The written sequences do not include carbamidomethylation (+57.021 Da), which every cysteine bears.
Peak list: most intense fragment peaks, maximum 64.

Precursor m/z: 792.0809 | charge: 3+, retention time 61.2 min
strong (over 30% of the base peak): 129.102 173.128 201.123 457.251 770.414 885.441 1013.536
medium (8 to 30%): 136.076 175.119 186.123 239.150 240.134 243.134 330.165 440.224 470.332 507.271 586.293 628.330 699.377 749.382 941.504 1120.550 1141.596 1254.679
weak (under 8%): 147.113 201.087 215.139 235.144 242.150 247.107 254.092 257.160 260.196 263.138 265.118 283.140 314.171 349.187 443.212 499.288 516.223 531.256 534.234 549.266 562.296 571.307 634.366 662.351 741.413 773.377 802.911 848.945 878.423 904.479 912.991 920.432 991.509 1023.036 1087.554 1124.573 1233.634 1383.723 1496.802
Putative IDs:
#1 SLEYGKAELEIQKDALEPGQR, probability 99%
Elemental formula: C103H168N28O36
Precursor error: +1.4 ppm
Cleavages seen: 17 of 20
From protein: Adenine phosphoribosyltransferase (APRT, P07741)
Residues: 102-122
Organism: Homo sapiens
Observed mass: 2373.221 Da
Explained peaks:
imm(Y)	136.08
a2	173.13
y1	175.12
internal-GK	186.12
internal-AE	201.09
b2	201.12
internal-LE-CO	215.14
internal-IQ	242.15
internal-LE	243.13
internal-QK	257.16
internal-PGQ	283.14
internal-AEL	314.17
b3	330.17
internal-YGK	349.19
y4-NH3	440.22
internal-AELE	443.21
y4	457.25
internal-EIQK	499.29
y9^2	507.27
y10-H2O^2	562.30
y5	586.29
y6	699.38
b7	749.38
y7	770.41
b14^2	802.91
y15^2	848.95
b8	878.42
y8	885.44
y16-NH3^2	904.48
y16^2	912.99
y17^2	941.50
b9	991.51
y9	1013.54
y18^2	1023.04
y19^2	1087.55
b10	1120.55
y10-NH3	1124.57
y10	1141.60
b11	1233.63
y11	1254.68
y12	1383.72
y13	1496.80

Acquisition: The sample analysed here came from Homo sapiens. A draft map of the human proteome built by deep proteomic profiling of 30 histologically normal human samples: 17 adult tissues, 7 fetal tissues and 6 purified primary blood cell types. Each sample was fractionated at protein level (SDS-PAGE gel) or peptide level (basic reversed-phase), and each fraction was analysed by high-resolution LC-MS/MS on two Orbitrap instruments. Experimental condition: clinical group: histologically normal; time: fetal; material: liver; extract: basic reversed-phase peptide fractionation; method: basic reversed-phase fractionation, LTQ Orbitrap Elite; fraction: 27. Fragmentation = HCD.